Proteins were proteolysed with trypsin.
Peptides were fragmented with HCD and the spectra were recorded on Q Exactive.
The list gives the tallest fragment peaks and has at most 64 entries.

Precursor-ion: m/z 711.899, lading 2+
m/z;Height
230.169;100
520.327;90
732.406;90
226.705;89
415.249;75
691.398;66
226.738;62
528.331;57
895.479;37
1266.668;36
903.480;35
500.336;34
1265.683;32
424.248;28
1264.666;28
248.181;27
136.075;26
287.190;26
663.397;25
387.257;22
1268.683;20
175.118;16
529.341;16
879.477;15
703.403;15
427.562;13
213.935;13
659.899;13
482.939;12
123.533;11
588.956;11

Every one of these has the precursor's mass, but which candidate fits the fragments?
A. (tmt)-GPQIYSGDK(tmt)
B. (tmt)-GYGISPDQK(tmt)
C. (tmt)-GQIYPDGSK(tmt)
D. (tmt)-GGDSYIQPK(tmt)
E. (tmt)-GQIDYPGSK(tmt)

(tmt)-GQIYPDGSK(tmt), option C.

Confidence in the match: near certain
Assignments:
  136.08 Y immonium
  230.17 whole tag
  287.19 b1
  387.26 a2
  415.25 b2
  500.34 a3
  520.33 y3
  528.33 b3
  529.34 b3 isotope
  663.40 a4
  691.40 b4
  732.41 y5
  895.48 y6
  903.48 b6